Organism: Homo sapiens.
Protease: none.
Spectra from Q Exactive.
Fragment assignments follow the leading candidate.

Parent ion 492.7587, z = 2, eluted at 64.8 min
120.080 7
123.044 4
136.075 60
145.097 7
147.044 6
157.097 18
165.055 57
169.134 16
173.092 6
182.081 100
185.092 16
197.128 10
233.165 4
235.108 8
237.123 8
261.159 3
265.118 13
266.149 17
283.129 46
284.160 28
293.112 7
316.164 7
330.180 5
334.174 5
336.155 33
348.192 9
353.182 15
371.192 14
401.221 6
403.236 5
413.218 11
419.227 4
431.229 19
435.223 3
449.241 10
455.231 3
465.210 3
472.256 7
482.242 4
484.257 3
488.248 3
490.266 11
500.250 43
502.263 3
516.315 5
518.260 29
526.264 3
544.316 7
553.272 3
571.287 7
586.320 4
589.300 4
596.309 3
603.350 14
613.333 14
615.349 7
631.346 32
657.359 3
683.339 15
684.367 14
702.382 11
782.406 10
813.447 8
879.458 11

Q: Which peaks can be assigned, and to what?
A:
  182.081 y1
  283.129 y2
  185.092 b2
  284.160 b3
  371.192 b4
  518.260 b5
  631.346 b6
  702.382 b7
  265.118 y2-18
  336.155 y3-18
  449.241 y4-18
  596.309 y5-18
  683.339 y6-18
  782.406 y7-18
  879.458 y8-18
  266.149 b3-18
  353.182 b4-18
  500.250 b5-18
  613.333 b6-18
  684.367 b7-18
  157.097 a2
  490.266 a5
  603.350 a6
  145.097 int(AT-28)
  169.134 int(PV-28)
  173.092 int(AT)
  197.128 int(PV)
  233.165 int(FI-28)
  235.108 int(SF)
  261.159 int(FI)
  316.164 int(VSF-18)
  330.180 int(SFI-18)
  334.174 int(VSF)
  348.192 int(SFI)
  419.227 int(SFIA)
  431.229 int(PVSF)
  544.316 int(PVSFI)
  615.349 int(PVSFIA)
  120.080 Imm-F
  136.075 Imm-Y

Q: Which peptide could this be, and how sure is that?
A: SPVSFIATY
Reliability: 99%
Next best: none in contention

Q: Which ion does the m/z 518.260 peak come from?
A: m/z: 518.260 | Ion: b5 | Description: the first 5 residues (SPVSF), charge 1+

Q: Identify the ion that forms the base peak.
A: The peak at m/z 182.081 is assigned to y1, which represents the last residue (Y), charge 1+.

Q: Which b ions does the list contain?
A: b2, b3, b4, b5, b6 and b7.